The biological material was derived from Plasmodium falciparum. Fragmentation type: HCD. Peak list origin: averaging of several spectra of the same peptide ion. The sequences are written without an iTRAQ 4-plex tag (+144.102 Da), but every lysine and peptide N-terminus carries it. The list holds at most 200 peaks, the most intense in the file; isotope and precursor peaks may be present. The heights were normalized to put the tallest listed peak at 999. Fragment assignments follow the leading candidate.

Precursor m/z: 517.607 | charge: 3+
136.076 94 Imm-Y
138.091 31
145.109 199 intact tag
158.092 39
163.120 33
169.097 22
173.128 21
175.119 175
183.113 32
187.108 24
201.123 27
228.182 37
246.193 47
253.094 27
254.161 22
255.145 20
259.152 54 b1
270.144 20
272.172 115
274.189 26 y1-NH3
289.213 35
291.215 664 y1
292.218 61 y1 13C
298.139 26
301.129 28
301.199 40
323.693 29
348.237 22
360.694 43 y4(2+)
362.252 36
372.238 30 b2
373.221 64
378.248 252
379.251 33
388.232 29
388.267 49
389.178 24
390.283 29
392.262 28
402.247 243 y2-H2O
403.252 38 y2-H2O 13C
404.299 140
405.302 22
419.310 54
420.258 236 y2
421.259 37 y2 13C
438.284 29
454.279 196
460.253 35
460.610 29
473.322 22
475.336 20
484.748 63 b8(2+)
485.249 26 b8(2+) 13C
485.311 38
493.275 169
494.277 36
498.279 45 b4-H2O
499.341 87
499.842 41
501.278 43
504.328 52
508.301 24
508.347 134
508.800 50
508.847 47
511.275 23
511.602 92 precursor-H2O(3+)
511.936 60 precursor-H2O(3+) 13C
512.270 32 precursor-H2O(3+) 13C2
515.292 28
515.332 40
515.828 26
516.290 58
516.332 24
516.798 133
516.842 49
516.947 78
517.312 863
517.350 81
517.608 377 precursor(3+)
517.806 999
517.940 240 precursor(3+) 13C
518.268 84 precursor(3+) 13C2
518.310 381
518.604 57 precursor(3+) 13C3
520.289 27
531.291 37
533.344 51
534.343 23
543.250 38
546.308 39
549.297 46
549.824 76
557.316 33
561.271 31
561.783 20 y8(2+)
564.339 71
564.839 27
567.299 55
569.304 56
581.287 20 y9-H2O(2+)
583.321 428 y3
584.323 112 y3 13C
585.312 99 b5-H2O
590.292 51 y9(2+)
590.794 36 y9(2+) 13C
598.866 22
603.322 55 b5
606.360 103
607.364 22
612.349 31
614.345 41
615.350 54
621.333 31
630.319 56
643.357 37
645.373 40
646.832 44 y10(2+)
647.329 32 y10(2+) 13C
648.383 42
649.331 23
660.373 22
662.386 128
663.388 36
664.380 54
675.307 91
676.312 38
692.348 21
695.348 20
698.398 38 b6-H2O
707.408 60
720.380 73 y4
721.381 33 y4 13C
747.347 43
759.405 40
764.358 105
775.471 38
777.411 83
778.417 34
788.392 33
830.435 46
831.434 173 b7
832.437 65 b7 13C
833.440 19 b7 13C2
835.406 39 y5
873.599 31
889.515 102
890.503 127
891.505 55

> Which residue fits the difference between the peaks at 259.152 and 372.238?
Difference 113.086, in line with leucine or isoleucine (L/I) (residue mass 113.084).

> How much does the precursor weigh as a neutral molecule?
Evaluating 3 × (m/z − 1.00728) gives 1549.799 Da.

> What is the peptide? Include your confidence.
NLGSSIDHYEK
Conf.: 99%